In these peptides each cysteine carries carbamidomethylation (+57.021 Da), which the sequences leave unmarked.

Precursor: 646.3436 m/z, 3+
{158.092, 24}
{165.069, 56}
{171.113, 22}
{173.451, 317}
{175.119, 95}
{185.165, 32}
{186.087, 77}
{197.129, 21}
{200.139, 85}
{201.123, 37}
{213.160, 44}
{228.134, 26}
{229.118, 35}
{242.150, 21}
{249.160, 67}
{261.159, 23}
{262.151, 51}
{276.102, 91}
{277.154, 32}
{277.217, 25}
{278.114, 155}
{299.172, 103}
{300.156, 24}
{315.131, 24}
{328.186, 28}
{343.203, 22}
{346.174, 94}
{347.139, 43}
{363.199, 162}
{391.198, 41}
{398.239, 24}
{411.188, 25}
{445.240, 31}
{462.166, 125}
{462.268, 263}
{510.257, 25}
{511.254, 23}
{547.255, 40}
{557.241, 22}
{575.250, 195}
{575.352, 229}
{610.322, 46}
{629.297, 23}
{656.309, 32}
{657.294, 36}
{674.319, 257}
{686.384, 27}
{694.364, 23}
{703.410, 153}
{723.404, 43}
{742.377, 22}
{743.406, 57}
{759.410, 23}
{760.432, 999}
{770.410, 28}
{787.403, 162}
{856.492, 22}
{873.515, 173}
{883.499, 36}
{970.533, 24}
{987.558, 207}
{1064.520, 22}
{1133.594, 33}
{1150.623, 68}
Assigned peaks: y7 at 760.432, y4 at 462.268, b6 at 674.319, y5 at 575.352, y9 at 987.558, b5 at 575.250, y8 at 873.515, y3 at 363.199, b7 at 787.403, internal YN at 278.114, y6 at 703.410, b4 at 462.166, internal IGQ at 299.172, y1 at 175.119, y3-NH3 at 346.174, b2 at 276.102, internal NI-CO at 200.139, internal GQ at 186.087, y10 at 1150.623, internal LY-CO at 249.160, y7-NH3 at 743.406, y2 at 262.151, b6-CH4SO at 610.322, internal LV at 213.160, b7-CH4SO at 723.404, b3 at 347.139, internal LYN at 391.198, a5 at 547.255, internal VT at 201.123, b6-NH3 at 657.294, internal DL at 229.118, y10-NH3 at 1133.594, b6-H2O at 656.309, internal LV-CO at 185.165, internal LY at 277.154, y4-NH3 at 445.240, internal DLV at 328.186, y6-NH3 at 686.384, internal NI at 228.134, y9-NH3 at 970.533, internal QAD at 315.131, internal ADL at 300.156, internal GQLV at 398.239, y1-NH3 at 158.092, b5-CH4SO at 511.254, a7 at 759.410, internal IG at 171.113, b5-H2O at 557.241, y8-NH3 at 856.492, y6-H2O++ at 343.203, internal QL at 242.150
Putative peptide: M[+15.9949]QADLVLYNIGQLVTSR (99%)
Mods: oxidation on M1
Molecular formula: C84H141N23O27S
Calculated monoisotopic mass: 1936.0088 Da
Precursor mass error: +0.1 ppm
Share of listed intensity explained: 88%
Cleavages seen: 15 of 16
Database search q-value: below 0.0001
From protein: Imidazolonepropionase (hutI, Q8RFG1)
Position in protein: 1-17
Protein's organism: Fusobacterium nucleatum
Precursor neutral mass: 1936.009 Da

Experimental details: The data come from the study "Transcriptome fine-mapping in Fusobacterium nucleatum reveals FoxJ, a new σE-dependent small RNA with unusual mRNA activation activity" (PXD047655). Organism of origin: Fusobacterium nucleatum subsp. nucleatum ATCC 23726. Conditions of this sample: strain: ATCC 23726; material: cells; genome: NZ_CP028109.1. Protein cleavage by trypsin. MS2 spectra: HCD, acquired on Orbitrap Fusion.